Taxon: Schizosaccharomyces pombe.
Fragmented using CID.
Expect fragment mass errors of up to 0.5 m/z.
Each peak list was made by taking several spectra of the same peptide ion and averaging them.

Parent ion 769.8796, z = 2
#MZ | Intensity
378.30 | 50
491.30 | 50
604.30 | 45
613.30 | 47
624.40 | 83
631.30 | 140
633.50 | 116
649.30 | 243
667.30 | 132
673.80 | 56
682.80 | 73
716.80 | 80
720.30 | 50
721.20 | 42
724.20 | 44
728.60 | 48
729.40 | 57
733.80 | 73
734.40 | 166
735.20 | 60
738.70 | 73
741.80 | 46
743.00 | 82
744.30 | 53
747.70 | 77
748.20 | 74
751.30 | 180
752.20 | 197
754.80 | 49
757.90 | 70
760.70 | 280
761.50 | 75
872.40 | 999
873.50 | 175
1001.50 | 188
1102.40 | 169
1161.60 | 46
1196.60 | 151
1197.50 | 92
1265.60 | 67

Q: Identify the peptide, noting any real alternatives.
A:
#1 SSVYTEPGNLLAC[+57.0215]K: 99%

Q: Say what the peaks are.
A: {"y3": 378.30, "y4": 491.30, "y5": 604.30, "y8": 872.40, "y9": 1001.50, "y10": 1102.40, "y11": 1265.60, "y11(2+)": 633.50, "y12(2+)": 682.80, "b6": 667.30, "b11": 1161.60, "y11-18(2+)": 624.40, "y12-18(2+)": 673.80, "b6-18": 649.30, "prec-18(2+)": 760.70, "y8+i": 873.50}

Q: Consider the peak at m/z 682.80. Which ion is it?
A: That peak, m/z 682.80, is y12(2+): the last 12 residues (VYTEPGNLLACK), charge 2+.

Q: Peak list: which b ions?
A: b6 and b11.